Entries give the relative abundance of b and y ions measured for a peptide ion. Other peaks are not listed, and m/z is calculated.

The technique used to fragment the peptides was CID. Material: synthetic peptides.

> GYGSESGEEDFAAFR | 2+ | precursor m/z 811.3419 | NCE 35
278.114 : 0.020 <b3>
322.187 : 0.160 <y2>
365.146 : 0.050 <b4>
393.224 : 0.300 <y3>
464.262 : 0.290 <y4>
494.188 : 0.070 <b5>
564.751 : 0.040 <y10++>
581.220 : 0.060 <b6>
611.330 : 0.250 <y5>
629.273 : 0.030 <y11++>
638.242 : 0.030 <b7>
672.789 : 0.090 <y12++>
701.299 : 0.290 <y13++>
726.357 : 0.370 <y6>
767.284 : 0.130 <b8>
782.831 : 0.060 <y14++>
855.400 : 0.500 <y7>
896.327 : 0.090 <b9>
984.442 : 0.190 <y8>
1011.354 : 0.150 <b10>
1041.464 : 0.730 <y9>
1128.496 : 1.000 <y10>
1158.422 : 0.110 <b11>
1229.459 : 0.160 <b12>
1257.538 : 0.220 <y11>
1300.496 : 0.100 <b13>
1344.570 : 0.050 <y12>
1401.592 : 0.070 <y13>
1447.565 : 0.100 <b14>

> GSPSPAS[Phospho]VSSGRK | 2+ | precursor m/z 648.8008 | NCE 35
242.114 : 0.010 <b3>
329.146 : 0.070 <b4>
360.235 : 0.030 <y3>
400.687 : 0.010 <y7++>
426.198 : 0.030 <b5>
436.205 : 0.250 <y8++>
447.267 : 0.140 <y4>
484.732 : 0.470 <y9++>
497.235 : 0.060 <b6>
528.248 : 0.880 <y10++>
534.299 : 0.280 <y5>
575.748 : 0.070 <b12++>
576.774 : 1.000 <y11++>
620.290 : 0.040 <y12++>
633.368 : 0.070 <y6>
664.234 : 0.030 <b7>
800.366 : 0.100 <y7>
850.334 : 0.030 <b9>
871.403 : 0.100 <y8>
937.366 : 0.030 <b10>
968.456 : 0.210 <y9>
1055.488 : 0.060 <y10>
1150.489 : 0.050 <b12>

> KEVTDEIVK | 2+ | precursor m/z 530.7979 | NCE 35
246.181 : 0.080 <y2>
258.145 : 0.060 <b2>
357.213 : 0.070 <b3>
359.265 : 0.110 <y3>
457.745 : 0.020 <b8++>
458.261 : 0.030 <b4>
466.750 : 0.010 <y8++>
488.308 : 0.420 <y4>
573.288 : 0.220 <b5>
603.335 : 0.080 <y5>
702.330 : 0.090 <b6>
704.383 : 0.350 <y6>
803.451 : 0.820 <y7>
815.415 : 0.200 <b7>
914.483 : 0.350 <b8>
932.494 : 1.000 <y8>

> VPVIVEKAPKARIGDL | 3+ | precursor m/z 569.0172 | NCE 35
197.128 : 0.079 <b2>
409.281 : 0.053 <b4>
435.264 : 0.079 <y8++>
470.782 : 0.158 <y9++>
531.340 : 0.184 <b10++>
534.830 : 0.237 <y10++>
599.351 : 0.079 <y11++>
637.392 : 0.053 <b6>
644.373 : 0.026 <y6>
648.885 : 0.237 <y12++>
705.427 : 0.526 <y13++>
754.962 : 1.000 <y14++>
765.487 : 0.053 <b7>
787.475 : 0.053 <b15++>
803.488 : 0.395 <y15++>
869.520 : 0.053 <y8>
940.557 : 0.026 <y9>

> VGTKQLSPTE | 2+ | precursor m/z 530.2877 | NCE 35
249.108 : 0.090 <y2>
258.145 : 0.010 <b3>
346.161 : 0.820 <y3>
386.240 : 0.020 <b4>
406.237 : 0.030 <b8++>
433.193 : 0.600 <y4>
452.243 : 0.040 <y8++>
456.761 : 0.190 <b9++>
480.753 : 0.040 <y9++>
514.298 : 0.030 <b5>
546.277 : 0.020 <y5>
627.382 : 0.700 <b6>
674.336 : 0.040 <y6>
714.414 : 1.000 <b7>
802.430 : 0.050 <y7>
811.467 : 0.040 <b8>
903.478 : 0.040 <y8>
912.515 : 0.130 <b9>
960.500 : 0.040 <y9>

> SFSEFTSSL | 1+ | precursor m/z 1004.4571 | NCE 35
322.140 : 0.011 <b3>
407.214 : 0.074 <y4>
451.182 : 0.032 <b4>
554.282 : 0.295 <y5>
598.251 : 0.242 <b5>
683.325 : 0.063 <y6>
699.298 : 0.295 <b6>
770.357 : 0.253 <y7>
786.330 : 0.347 <b7>
873.362 : 1.000 <b8>
917.425 : 0.021 <y8>

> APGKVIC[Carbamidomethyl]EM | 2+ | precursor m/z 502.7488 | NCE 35
150.058 : 0.074 <y1>
169.097 : 0.042 <b2>
226.119 : 0.074 <b3>
227.145 : 0.021 <b5++>
279.101 : 0.095 <y2>
283.687 : 0.074 <b6++>
354.214 : 0.095 <b4>
363.702 : 0.042 <b7++>
390.193 : 0.032 <y6++>
428.223 : 0.516 <b8++>
439.132 : 0.379 <y3>
453.282 : 0.126 <b5>
467.230 : 1.000 <y8++>
552.216 : 0.042 <y4>
566.366 : 0.421 <b6>
651.284 : 0.053 <y5>
726.397 : 0.284 <b7>
779.379 : 0.011 <y6>
836.400 : 0.253 <y7>
855.439 : 0.326 <b8>
933.453 : 0.032 <y8>